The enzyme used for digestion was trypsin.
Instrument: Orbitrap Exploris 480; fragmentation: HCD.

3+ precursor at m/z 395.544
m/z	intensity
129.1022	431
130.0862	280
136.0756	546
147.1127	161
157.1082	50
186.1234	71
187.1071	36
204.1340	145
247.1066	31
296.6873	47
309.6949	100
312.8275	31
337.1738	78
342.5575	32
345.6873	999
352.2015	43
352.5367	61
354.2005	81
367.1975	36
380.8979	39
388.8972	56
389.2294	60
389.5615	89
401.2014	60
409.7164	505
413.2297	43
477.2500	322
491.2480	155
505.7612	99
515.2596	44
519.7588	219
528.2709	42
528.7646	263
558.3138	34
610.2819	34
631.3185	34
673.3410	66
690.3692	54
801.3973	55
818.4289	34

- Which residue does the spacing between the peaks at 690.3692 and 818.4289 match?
  The two peaks differ by 128.0597; this matches glutamine (Q), residue mass 128.0586.

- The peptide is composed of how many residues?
  9 residues long.

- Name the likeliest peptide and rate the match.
  RRVYDQYGK 0.99

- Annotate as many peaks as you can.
  147.11 → y1
204.13 → y2
367.20 → y3
610.28 → y5
157.11 → b2(2+)
690.37 → b5
345.69 → b5(2+)
818.43 → b6
409.72 → b6(2+)
491.25 → b7(2+)
519.76 → b8(2+)
129.10 → y1-H2O
130.09 → y1-NH3
186.12 → y2-H2O
187.11 → y2-NH3
505.76 → y8-H2O(2+)
558.31 → b4-NH3
673.34 → b5-NH3
337.17 → b5-NH3(2+)
801.40 → b6-NH3
401.20 → b6-NH3(2+)
136.08 → immonium Y

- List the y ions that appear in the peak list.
  y1, y2, y3 and y5.

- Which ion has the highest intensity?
  The signal at m/z 345.6873 is annotated b5(2+): the first 5 residues (RRVYD), charge 2+.

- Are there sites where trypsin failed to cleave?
  Number missed: 2, directly after R1 and R2.